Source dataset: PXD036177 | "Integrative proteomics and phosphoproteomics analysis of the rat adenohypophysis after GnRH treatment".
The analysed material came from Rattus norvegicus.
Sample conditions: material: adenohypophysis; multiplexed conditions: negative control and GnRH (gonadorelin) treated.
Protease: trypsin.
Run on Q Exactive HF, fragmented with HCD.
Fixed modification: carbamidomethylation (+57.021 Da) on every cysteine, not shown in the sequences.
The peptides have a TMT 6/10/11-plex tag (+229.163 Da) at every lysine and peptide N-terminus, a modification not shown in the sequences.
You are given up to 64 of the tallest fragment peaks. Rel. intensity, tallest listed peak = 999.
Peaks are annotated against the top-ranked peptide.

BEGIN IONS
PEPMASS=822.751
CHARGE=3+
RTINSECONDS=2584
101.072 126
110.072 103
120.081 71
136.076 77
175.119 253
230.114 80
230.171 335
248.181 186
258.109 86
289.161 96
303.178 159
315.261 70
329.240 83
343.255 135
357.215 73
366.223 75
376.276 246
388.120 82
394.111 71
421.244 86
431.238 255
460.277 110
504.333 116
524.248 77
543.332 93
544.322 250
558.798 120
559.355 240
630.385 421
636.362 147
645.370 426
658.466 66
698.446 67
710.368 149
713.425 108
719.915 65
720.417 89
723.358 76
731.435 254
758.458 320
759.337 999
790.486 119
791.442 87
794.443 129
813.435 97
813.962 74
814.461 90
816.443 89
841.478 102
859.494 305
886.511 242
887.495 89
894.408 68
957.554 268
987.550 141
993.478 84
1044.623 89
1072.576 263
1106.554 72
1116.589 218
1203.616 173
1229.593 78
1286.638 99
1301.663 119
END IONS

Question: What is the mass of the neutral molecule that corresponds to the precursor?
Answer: 2465.231 Da; that is (m/z − 1.00728) times 3.

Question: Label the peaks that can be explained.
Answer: 175.12 is y(1), 303.18 is y(2), 431.24 is y(3), 544.32 is y(4), 645.37 is y(5), 758.46 is y(6), 886.51 is y(7), 957.55 is y(8), 1072.58 is y(9), 1203.62 is y(10), 329.24 is b(1), 460.28 is b(2), 559.36 is b(3), 630.39 is b(4), 731.44 is b(5), 859.49 is b(6), 987.55 is b(7), 1116.59 is b(8), 713.43 is b(5)-H2O, 841.48 is b(6)-H2O, 230.11 is int(TQ), 258.11 is int(QE), 394.11 is int(M[Oxidation]MD), 101.07 is immonium Q, 230.17 is intact tag

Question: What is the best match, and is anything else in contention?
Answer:
1) VMVATQQEM[Oxidation]MDAQLTLQQR 95%
2) VMVATQQEMM[Oxidation]DAQLTLQQR 5%

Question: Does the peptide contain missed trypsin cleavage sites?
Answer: There are none.

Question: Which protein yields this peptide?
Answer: NADH dehydrogenase [ubiquinone] 1 beta subcomplex subunit 7 (Ndufb7, D3ZLT1), residues 38 to 56.

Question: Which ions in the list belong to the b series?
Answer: b1, b2, b3, b4, b5, b6, b7 and b8.